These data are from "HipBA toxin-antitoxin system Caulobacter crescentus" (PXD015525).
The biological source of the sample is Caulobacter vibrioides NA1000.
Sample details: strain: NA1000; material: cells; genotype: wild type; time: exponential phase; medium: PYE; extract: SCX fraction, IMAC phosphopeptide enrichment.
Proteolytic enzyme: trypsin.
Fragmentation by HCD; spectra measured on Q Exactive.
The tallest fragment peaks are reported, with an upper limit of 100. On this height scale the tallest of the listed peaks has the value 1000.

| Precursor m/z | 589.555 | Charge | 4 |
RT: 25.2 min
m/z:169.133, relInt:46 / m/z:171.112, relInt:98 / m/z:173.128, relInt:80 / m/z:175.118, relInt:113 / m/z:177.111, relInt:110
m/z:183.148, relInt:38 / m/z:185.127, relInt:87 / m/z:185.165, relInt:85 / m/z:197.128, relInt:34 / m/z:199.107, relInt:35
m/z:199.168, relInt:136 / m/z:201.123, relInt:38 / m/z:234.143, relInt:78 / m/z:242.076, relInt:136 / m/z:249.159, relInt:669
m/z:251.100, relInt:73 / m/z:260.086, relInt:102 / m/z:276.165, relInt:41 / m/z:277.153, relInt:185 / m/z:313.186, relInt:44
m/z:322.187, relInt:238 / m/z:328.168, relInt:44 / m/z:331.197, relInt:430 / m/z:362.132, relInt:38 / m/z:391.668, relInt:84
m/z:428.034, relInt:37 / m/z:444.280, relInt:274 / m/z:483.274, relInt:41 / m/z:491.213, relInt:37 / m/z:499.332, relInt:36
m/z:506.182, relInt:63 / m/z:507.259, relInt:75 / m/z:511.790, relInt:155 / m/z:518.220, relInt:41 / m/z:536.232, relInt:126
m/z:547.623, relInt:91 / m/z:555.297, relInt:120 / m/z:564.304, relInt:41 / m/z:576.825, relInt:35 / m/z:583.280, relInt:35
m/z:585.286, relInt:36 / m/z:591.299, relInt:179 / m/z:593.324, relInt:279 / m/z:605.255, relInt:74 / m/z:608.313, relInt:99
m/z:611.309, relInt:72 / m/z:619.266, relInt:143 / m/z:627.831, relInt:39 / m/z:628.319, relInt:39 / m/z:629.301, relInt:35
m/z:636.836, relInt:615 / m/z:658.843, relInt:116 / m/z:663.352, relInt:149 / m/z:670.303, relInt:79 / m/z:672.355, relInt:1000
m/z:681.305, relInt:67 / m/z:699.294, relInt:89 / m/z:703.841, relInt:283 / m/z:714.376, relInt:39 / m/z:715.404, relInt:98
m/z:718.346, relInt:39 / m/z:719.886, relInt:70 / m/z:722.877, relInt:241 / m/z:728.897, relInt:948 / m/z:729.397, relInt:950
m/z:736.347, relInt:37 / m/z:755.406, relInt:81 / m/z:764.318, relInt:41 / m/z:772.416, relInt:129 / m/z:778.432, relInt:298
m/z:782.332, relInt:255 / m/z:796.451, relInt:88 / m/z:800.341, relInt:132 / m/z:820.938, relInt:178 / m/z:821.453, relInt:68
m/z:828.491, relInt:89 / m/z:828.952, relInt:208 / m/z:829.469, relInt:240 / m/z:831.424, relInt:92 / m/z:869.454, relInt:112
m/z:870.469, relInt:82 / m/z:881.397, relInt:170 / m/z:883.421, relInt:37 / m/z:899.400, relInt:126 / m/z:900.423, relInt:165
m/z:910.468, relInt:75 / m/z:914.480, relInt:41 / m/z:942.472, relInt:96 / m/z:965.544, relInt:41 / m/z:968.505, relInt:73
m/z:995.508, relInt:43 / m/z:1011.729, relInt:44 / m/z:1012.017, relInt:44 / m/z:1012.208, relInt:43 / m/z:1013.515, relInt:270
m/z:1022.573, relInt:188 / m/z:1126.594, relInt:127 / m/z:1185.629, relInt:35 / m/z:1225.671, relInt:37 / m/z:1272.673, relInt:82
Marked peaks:
mz,ion
171.112,internal LG
173.128,internal TV-28
185.127,internal LA
201.123,internal TV
234.143,y2
242.076,internal GSD-18
249.159,a2
251.100,internal SY
260.086,internal GSD
277.153,b2
313.186,y3-18
331.197,y3
444.280,y4
483.274,y8^2+
511.790,y9^2+
518.220,b5-18
536.232,b5
593.324,y10^2+
627.831,y11-18^2+
628.319,y11-17^2+
636.836,y11^2+
663.352,y12-18^2+
672.355,y12^2+
699.294,b6
715.404,y6
719.886,y13-18^2+
728.897,y13^2+
729.397,y13^2+ isotope
778.432,y14^2+
782.332,b7-18
800.341,b7
828.491,y7
828.952,y15^2+
881.397,b8-18
899.400,b8
965.544,y8
1022.573,y9
1185.629,y10
1272.673,y11
Peptide call: YLGSDYTVLASYGHIRDLPSK
Est. probability: 99%
Formula: C107H163N27O33; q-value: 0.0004; From protein: DNA topoisomerase 1 (topA, A0A0H3CA12); Organism: Caulobacter vibrioides; Neutral mass: 2354.191 Da